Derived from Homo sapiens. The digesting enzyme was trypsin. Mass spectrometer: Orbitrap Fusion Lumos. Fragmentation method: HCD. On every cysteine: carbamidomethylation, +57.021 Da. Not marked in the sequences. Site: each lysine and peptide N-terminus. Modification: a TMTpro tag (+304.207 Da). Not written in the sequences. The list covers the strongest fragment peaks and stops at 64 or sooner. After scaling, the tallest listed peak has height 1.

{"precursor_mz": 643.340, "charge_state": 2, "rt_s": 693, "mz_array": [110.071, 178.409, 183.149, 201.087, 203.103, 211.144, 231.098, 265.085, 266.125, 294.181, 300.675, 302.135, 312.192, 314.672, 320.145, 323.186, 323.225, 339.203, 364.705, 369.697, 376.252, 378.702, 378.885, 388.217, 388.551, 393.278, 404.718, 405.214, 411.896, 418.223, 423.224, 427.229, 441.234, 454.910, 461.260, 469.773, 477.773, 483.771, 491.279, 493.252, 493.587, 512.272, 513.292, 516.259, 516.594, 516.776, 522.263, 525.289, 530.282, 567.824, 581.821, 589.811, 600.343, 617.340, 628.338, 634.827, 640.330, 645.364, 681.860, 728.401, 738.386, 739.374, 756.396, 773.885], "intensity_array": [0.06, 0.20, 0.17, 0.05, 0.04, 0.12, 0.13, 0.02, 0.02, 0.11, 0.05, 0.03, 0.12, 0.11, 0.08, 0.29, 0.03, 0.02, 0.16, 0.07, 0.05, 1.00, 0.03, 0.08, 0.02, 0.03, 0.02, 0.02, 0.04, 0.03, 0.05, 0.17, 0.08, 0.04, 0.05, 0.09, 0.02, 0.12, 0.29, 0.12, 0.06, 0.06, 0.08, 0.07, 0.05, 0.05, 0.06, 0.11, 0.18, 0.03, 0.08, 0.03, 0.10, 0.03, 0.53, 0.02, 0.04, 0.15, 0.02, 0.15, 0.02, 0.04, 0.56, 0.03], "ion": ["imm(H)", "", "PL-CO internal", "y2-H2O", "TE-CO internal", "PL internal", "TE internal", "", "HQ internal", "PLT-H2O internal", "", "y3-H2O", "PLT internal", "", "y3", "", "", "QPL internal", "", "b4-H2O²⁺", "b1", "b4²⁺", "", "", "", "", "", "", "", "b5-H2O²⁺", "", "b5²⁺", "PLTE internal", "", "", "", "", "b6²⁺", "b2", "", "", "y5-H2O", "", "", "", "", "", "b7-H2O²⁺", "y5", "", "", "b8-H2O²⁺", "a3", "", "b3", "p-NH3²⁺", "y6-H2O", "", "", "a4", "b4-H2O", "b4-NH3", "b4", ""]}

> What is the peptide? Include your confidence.
ADHQPLTEA
Confidence: 99%

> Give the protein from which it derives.
Small ribosomal subunit protein uS2B (RPSA2, A0A8I5KQE6), residues 129 to 137; the same sequence is also encoded elsewhere (other genes: 1).

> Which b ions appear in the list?
b1, b2, b3, b4, b5 and b6.

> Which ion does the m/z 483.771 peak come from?
The signal at m/z 483.771 is annotated b6²⁺: the first 6 residues (ADHQPL), charge 2+.